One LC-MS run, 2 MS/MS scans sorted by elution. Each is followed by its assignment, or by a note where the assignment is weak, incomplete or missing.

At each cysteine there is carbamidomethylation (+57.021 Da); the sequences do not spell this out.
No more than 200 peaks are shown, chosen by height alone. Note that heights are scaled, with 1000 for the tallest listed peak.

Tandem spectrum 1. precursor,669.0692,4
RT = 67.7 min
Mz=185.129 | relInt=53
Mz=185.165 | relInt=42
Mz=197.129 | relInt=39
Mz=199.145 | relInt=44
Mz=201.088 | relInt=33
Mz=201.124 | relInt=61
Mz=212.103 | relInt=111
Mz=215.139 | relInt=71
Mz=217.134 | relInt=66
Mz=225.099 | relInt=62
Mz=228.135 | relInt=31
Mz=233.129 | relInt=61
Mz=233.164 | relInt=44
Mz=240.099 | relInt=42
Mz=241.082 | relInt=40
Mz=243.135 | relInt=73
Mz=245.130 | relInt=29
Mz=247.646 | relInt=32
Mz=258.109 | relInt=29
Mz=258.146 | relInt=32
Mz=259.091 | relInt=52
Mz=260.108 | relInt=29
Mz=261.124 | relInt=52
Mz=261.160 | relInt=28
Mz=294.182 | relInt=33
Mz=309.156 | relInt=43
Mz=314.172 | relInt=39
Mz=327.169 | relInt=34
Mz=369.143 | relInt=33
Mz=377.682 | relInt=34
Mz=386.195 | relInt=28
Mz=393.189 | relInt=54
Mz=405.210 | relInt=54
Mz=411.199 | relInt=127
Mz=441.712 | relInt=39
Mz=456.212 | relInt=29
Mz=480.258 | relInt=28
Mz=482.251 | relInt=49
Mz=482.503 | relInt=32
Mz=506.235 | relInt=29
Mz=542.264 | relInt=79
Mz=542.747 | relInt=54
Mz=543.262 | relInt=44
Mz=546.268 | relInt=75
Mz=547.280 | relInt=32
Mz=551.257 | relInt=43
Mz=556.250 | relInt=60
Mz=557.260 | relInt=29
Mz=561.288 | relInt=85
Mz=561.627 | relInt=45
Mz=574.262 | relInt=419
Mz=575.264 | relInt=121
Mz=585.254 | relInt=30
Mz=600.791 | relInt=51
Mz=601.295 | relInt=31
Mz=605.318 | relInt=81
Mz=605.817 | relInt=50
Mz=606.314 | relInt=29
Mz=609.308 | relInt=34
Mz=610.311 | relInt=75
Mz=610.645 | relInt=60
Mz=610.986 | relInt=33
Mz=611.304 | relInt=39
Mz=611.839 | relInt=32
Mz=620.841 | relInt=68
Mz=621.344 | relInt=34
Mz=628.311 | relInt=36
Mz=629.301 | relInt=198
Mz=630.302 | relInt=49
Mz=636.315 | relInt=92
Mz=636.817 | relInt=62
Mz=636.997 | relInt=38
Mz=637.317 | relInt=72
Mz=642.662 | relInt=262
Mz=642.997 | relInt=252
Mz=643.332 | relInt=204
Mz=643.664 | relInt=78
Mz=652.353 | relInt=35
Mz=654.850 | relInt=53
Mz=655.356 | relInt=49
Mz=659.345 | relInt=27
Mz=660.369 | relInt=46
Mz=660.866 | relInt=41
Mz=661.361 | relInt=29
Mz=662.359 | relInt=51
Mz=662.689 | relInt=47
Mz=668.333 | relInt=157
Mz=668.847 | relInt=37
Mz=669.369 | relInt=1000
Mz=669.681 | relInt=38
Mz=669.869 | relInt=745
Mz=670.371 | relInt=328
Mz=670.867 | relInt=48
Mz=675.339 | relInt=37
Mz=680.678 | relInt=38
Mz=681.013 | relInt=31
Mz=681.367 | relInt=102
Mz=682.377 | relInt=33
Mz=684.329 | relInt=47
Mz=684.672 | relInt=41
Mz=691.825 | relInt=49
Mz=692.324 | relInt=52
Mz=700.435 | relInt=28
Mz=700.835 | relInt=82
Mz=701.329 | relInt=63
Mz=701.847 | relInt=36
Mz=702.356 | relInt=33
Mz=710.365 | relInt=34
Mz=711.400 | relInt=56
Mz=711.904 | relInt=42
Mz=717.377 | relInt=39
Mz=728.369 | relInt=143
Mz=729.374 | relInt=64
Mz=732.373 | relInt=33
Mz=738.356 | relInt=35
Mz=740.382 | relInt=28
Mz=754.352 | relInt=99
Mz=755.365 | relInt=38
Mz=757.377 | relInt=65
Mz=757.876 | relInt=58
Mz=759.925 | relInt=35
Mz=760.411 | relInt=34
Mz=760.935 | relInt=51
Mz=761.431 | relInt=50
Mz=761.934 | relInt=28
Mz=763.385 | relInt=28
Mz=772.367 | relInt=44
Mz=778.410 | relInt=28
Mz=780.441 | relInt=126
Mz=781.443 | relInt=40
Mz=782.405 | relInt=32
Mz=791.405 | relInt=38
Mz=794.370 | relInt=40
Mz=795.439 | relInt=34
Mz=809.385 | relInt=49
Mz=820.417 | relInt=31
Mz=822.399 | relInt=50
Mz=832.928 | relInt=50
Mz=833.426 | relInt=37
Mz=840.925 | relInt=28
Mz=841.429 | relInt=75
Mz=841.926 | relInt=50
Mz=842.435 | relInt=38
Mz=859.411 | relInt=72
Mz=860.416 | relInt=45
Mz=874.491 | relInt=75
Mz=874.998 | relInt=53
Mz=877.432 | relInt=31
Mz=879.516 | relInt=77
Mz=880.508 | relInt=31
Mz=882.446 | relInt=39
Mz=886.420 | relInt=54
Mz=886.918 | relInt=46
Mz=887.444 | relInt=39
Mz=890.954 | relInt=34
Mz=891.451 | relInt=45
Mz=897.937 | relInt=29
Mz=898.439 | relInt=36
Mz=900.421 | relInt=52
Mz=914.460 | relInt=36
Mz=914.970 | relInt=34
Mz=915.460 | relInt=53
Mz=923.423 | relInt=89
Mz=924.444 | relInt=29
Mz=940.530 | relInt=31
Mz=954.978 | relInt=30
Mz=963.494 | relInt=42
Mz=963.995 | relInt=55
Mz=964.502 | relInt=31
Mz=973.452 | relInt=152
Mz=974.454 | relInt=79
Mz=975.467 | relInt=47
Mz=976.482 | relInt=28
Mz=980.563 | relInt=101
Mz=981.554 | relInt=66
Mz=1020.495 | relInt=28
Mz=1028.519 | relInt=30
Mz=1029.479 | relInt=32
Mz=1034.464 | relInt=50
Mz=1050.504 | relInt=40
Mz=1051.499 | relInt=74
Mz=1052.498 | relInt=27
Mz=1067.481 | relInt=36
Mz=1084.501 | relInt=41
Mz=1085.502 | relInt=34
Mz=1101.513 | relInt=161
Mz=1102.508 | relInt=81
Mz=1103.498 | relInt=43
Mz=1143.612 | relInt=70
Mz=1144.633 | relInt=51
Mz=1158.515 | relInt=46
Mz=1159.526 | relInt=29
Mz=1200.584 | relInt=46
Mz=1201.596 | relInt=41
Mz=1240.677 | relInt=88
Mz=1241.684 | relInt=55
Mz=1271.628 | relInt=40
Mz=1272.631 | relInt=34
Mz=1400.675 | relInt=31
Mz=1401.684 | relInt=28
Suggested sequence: no confident match
Several fragments fit a peptide of similar m/z: PPYTVVYFPVR/2 at m/z 669.37, with y5 (681.367) | y6 (780.441) | y8 (980.563) | y9 (1143.612) | y10 (1240.677)

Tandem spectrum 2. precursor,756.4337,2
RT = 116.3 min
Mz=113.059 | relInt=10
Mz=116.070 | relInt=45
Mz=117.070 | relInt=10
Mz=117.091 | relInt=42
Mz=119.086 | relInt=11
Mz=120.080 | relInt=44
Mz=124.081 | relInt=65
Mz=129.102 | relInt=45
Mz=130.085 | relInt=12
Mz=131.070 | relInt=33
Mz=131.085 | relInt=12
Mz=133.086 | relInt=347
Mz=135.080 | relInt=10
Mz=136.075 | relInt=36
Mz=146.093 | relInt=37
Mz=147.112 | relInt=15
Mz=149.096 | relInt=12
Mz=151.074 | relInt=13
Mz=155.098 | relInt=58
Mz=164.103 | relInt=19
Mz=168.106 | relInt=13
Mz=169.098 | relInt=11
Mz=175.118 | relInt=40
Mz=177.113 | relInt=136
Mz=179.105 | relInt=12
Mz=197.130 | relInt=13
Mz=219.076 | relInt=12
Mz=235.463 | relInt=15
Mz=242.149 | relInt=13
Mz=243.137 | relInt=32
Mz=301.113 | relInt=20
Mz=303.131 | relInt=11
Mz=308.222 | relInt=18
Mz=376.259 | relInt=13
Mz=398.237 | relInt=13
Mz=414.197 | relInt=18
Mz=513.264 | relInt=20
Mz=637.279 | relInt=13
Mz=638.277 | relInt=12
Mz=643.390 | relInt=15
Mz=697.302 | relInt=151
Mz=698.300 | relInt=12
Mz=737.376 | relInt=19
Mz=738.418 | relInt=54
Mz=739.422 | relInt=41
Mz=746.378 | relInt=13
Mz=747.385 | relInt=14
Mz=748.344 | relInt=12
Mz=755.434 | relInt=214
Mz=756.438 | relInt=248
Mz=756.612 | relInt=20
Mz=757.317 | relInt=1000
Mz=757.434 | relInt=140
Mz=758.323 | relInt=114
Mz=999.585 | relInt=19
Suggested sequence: unknown

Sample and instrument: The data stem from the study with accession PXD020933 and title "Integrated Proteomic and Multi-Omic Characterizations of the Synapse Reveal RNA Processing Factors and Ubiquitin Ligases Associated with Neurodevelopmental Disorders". Organisms in this study: Homo sapiens and Mus musculus. The study maps the composition of the excitatory synapse by proteomics of postsynaptic density (PSD) preparations from human iPSC-derived induced neurons and third-trimester fetal human cortex. It also maps the interactors of the neurodevelopmental disorder proteins CUL3 and DDX3X by immunoprecipitation from adult mouse cortex, with IgG as control. Experimental condition: strain: hiPSC-derived induced neurons; material: induced neurons; time: 3 weeks; extract: postsynaptic density fraction. Peptides were produced with trypsin as the protease. The spectra come from Q Exactive, and fragmentation was by HCD.